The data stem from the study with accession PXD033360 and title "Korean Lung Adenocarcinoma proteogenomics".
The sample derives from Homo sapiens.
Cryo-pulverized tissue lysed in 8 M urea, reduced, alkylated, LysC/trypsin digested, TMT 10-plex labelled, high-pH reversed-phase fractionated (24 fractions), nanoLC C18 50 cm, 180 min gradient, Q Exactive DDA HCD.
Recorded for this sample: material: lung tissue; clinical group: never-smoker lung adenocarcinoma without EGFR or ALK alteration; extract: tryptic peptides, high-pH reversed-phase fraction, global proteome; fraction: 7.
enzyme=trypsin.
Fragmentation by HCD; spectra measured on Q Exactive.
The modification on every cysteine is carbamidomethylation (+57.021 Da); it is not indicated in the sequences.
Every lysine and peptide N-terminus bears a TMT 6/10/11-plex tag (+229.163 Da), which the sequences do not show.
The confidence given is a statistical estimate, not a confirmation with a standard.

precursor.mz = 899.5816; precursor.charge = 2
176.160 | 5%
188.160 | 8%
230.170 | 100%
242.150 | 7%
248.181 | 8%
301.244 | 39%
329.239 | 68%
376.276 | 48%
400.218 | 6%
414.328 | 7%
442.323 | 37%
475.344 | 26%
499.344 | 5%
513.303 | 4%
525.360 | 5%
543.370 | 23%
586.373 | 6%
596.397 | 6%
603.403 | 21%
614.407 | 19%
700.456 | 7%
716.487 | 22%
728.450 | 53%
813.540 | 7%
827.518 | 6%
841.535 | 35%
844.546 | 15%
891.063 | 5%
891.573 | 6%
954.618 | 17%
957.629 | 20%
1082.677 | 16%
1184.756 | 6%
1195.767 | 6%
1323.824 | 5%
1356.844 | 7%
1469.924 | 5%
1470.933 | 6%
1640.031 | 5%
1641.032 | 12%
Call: VITANILQLQVK (confident, 99%)
Modified residues: only the fixed ones
Elemental formula: C77[13C]8H150N18[15N]2O21
Explained intensity: 93%
Backbone bonds with an ion: 11 of 11
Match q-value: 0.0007
Protein: BPI fold-containing family B member 1 (BPIFB1, Q8TDL5)
Residues the ladder does not order: none
Assignments:
- tag ion, 230.17
- int LQ, 242.15
- a1, 301.24
- b1, 329.24
- y1, 376.28
- int ITAN, 400.22
- a2, 414.33
- b2, 442.32
- y2, 475.34
- b3-H2O, 525.36
- b3, 543.37
- y3-NH3, 586.37
- b4-H2O, 596.40
- y3, 603.40
- b4, 614.41
- a5, 700.46
- y4, 716.49
- b5, 728.45
- a6, 813.54
- y5-NH3, 827.52
- b6, 841.54
- y5, 844.55
- p-NH3++, 891.06
- p-NH3++ isotope, 891.57
- b7, 954.62
- y6, 957.63
- b8, 1082.68
- y8, 1184.76
- b9, 1195.77
- b10, 1323.82
- y10, 1356.84
- y11, 1469.92
- y11 isotope, 1470.93